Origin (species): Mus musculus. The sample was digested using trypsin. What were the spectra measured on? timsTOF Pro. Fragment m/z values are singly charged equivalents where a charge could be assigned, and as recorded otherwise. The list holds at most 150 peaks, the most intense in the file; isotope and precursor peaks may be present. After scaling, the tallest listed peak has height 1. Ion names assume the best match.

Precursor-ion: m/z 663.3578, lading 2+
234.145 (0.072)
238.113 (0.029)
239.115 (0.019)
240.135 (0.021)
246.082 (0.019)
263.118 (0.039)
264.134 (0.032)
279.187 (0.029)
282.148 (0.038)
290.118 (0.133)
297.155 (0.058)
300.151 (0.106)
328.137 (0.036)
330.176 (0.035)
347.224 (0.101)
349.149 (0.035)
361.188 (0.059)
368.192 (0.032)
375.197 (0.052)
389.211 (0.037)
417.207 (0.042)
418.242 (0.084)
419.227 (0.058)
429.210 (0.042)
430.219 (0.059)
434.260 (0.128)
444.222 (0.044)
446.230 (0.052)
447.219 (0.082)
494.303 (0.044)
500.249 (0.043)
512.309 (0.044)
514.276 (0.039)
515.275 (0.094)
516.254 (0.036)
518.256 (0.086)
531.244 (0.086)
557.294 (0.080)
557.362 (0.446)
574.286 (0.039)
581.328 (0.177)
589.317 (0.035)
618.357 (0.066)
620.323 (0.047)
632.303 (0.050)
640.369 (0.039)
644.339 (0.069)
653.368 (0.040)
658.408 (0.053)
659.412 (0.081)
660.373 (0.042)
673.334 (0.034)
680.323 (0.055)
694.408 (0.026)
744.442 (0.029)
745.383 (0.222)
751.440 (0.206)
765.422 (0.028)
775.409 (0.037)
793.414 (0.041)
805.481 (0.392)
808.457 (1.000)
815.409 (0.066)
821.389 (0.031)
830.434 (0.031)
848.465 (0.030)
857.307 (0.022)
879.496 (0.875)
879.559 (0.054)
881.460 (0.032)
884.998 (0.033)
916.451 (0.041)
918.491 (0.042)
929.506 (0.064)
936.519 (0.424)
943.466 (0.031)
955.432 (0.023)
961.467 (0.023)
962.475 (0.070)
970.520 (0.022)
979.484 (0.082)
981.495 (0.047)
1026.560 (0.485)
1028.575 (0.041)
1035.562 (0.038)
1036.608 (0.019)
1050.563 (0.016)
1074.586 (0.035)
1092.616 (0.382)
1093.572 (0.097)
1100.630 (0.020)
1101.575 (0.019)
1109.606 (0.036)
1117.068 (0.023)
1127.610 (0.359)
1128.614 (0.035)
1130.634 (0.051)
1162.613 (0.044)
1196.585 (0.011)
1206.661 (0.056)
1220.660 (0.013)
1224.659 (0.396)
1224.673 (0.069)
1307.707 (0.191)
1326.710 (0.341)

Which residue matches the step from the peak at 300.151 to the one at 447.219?
The distance between the peaks is 147.068, which fits the residue mass of phenylalanine (F), 147.068.

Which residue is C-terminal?
The residue is lysine (K).

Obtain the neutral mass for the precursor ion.
Subtract 1.00728 from the m/z and multiply the result by 2: 1324.701 Da.

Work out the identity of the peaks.
234.145: y2 +SK
347.224: y3 +I
434.260: y4 +S
581.328: y5 +F
694.408: y6 +L
751.440: y7 +G
808.457: y8 +G
879.496: y9 +A
1026.560: y10 +F
1127.610: y11 +T
1224.659: y12 +P
300.151: b3 +TPT
447.219: b4 +F
518.256: b5 +A
632.303: b7 +GG
745.383: b8 +L
979.484: b10 +FS
1109.606: y11-H2O
1206.661: y12-H2O
282.148: b3-H2O
429.210: b4-H2O
500.249: b5-H2O
961.467: b10-H2O
419.227: a4
1128.614: y11 iso1

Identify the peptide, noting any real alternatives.
TPTFAGGLFSISK [very strong]

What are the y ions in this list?
y2, y3, y4, y5, y6, y7, y8, y9, y10, y11 and y12.